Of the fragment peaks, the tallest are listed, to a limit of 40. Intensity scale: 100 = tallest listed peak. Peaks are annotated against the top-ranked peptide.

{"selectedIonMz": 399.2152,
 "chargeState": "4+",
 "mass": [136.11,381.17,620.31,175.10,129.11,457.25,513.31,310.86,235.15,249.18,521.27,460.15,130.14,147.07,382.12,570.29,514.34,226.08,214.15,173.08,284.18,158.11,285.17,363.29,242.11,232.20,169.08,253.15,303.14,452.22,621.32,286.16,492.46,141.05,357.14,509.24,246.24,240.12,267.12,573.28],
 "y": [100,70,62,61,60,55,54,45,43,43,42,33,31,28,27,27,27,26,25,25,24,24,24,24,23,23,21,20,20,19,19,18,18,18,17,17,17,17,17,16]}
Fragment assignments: 147.07 (y1 +K); 284.18 (y2 +H); 381.17 (y3 +P); 452.22 (y4 +A); 620.31 (y6 +PA); 310.86 (y6(2+)); 457.25 (y14(3+)); 226.08 (b2 +KP); 460.15 (b4 +M(+15.99)S); 573.28 (b5 +L); 129.11 (y1-H2O); 267.12 (y2-NH3); 621.32 (y6+i)
Putative peptide: KPM(+15.99)SLASGSVPAAPHK
Certainty: 0.99
Chemical formula: C69H116N20O21S
Calculated monoisotopic mass: 1592.8345 Da
Explained intensity: 37%
From protein: Microtubule-associated protein 4 (Map4, P27546)
Protein positions: 710-725
Measured neutral mass: 1592.832 Da

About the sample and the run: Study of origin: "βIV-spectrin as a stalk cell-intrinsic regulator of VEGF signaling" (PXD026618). The sample is from Mus musculus. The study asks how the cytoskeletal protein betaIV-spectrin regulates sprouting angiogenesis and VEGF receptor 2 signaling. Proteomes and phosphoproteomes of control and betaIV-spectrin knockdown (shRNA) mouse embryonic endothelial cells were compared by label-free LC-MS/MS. Recorded for this sample: material: endothelial cells. The peptides were measured on Orbitrap Fusion Lumos. Fragment masses are of low resolution, good to about 0.5 m/z.